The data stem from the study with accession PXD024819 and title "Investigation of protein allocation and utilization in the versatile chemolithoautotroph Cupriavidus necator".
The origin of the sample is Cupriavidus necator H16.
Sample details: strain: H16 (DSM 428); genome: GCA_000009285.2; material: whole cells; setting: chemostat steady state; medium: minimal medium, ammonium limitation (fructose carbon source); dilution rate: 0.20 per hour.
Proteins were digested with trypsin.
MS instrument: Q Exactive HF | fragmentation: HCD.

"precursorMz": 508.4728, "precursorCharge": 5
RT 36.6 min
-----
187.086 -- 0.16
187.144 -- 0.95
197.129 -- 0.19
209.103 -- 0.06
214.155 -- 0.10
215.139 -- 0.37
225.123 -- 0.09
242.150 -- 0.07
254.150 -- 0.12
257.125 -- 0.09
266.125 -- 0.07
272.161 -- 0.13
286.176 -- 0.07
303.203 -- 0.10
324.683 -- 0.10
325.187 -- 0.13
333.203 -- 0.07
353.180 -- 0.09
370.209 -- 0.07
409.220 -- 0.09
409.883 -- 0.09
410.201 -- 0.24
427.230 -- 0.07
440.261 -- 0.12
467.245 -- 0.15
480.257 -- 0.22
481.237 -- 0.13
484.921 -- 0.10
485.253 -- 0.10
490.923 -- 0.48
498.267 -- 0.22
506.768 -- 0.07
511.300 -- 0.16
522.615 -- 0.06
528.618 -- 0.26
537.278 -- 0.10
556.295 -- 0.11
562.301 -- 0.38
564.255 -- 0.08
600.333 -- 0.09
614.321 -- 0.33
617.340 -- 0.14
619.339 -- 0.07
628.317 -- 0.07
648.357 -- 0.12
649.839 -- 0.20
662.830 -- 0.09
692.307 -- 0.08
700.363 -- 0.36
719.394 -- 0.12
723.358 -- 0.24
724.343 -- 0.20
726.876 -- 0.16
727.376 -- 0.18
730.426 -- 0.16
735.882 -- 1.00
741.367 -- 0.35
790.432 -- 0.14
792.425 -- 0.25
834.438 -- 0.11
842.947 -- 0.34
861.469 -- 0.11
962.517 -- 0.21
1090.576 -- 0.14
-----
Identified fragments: 303.203 = y3 +GVK, 440.261 = y4 +H, 511.300 = y5 +A, 648.357 = y6 +H, 324.683 = y6++, 719.394 = y7 +A, 790.432 = y8 +A, 861.469 = y9 +A, 962.517 = y10 +T, 1090.576 = y11 +Q, 614.321 = y12++ +H, 409.883 = y12+++, 649.839 = y13++ +A, 700.363 = y14++ +T, 467.245 = y14+++, 735.882 = y15++ +A, 490.923 = y15+++, 792.425 = y16++ +L, 528.618 = y16+++, 842.947 = y17++ +T, 562.301 = y17+++, 242.150 = b2 +QL, 370.209 = b4 +GA, 427.230 = b5 +G, 498.267 = b6 +A, 741.367 = b8 +WG, 286.176 = y3-NH3, 537.278 = y11-NH3++, 726.876 = y15-H2O++, 834.438 = y17-NH3++, 225.123 = b2-NH3, 353.180 = b4-NH3, 409.220 = b5-H2O, 410.201 = b5-NH3, 480.257 = b6-H2O, 481.237 = b6-NH3, 723.358 = b8-H2O, 724.343 = b8-NH3, 214.155 = a2, 187.144 = IT-CO internal, 197.129 = IT-H2O internal, 209.103 = AH internal, 215.139 = IT internal, 254.150 = GIT-H2O internal, 257.125 = GAGA internal, 266.125 = HQ internal, 272.161 = GIT internal, 727.376 = y15-H2O++ iso1
Peptide: QLGAGAWGITLATAHQTAAAHAHGVK (99%)
PTMs: none; Chemical formula: C112H176N36O32; Intensity explained: 86%; Bond coverage: 20 of 25; Measured neutral mass: 2537.328 Da; Residues the ladder does not order: Q1-L2, G3-A4, W7-G8, G24-K26